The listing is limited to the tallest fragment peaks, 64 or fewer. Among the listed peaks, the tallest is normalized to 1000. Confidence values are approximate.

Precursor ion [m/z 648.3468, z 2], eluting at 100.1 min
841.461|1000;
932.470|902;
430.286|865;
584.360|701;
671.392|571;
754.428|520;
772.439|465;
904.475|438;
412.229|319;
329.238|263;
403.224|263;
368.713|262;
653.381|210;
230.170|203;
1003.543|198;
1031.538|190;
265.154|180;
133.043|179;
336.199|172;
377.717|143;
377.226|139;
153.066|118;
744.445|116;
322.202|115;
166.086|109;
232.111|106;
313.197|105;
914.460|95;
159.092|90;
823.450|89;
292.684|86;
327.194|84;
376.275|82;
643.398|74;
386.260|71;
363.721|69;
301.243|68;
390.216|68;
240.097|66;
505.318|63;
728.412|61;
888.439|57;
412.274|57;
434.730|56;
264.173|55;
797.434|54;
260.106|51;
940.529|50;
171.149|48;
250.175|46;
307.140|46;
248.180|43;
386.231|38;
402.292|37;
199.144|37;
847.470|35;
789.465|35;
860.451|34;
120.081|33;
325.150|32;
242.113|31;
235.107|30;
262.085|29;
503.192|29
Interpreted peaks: 120.081: imm F | 133.043: imm C(cam) | 166.086: y1 | 171.149: internal-VV-CO | 199.144: internal-VV | 230.170: cleaved tag | 232.111: internal-C(cam)V-CO | 242.113: internal-PGS | 260.106: internal-C(cam)V | 262.085: internal-TC(cam) | 265.154: y2 | 301.243: a1 | 329.238: b1 | 402.292: a2 | 412.274: b2-H2O | 430.286: b2 | 503.192: internal-PGSTC(cam) | 584.360: b4 | 643.398: a5 | 653.381: b5-H2O | 671.392: b5 | 744.445: a6 | 754.428: b6-H2O | 772.439: b6 | 904.475: a7 | 914.460: b7-H2O | 932.470: b7 | 1003.543: a8 | 1031.538: b8
Proposed peptides: {"(tmt)-VTPGSTC(cam)VVF": "almost certain"}
Mods: a TMT 6/10/11-plex tag on the N-terminus and carbamidomethylation on C7
Elemental formula: C55[13C]4H95N12[15N]O17S
Precursor error: -0.3 ppm
Explained intensity: 63%
Bonds covered: 8 of 9
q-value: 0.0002
Neutral mass: 1294.679 Da
Specificity: one end was not made by the enzyme
Order not shown by the fragments: P3-G4

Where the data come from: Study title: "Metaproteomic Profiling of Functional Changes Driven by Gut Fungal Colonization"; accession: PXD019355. The sample was prepared from Mus musculus. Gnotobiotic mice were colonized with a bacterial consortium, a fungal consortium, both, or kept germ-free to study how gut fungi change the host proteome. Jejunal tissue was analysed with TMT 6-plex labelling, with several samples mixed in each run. Proteins were digested with trypsin. Mass spectrometer: Orbitrap Fusion Lumos. Fragmentation method: HCD.